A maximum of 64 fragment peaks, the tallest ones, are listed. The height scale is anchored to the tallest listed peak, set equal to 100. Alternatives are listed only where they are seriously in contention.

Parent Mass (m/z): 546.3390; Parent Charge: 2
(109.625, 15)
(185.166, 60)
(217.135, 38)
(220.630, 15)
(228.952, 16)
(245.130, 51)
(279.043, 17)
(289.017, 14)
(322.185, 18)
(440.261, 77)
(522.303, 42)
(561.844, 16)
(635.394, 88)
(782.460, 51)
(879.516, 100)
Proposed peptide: IVPFISLFR
Confidence: firm, 99%
Runners-up: none in contention
Modified residues: none | Precursor mass error: +8.7 ppm | Explained intensity: 85% | Cleavages seen: 5 of 8 | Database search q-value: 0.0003 | Protein: [Fe-S]-binding protein (C3Y92_18630, A0A4P6HPV4) | Location: 467-475 | Order taken from the database: I1-V2, S6-L7, F8-R9
Peak annotations:
mz,ion
185.166,a2
217.135,internal PF-CO
245.130,internal PF
322.185,y2
440.261,y7²⁺
522.303,y4
635.394,y5
782.460,y6
879.516,y7

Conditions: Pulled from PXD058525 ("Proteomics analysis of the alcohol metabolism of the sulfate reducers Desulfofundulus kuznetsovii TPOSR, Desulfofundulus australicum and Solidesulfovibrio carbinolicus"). The sample: material: cells; genotype: wild type; treatment: electron donor: methanol; dose: 20 mM; medium: sulfate basal medium with cobalt and vitamin B12; time: mid-exponential phase. Digestion protease: trypsin. MS2 spectra: HCD, acquired on Orbitrap Exploris 480.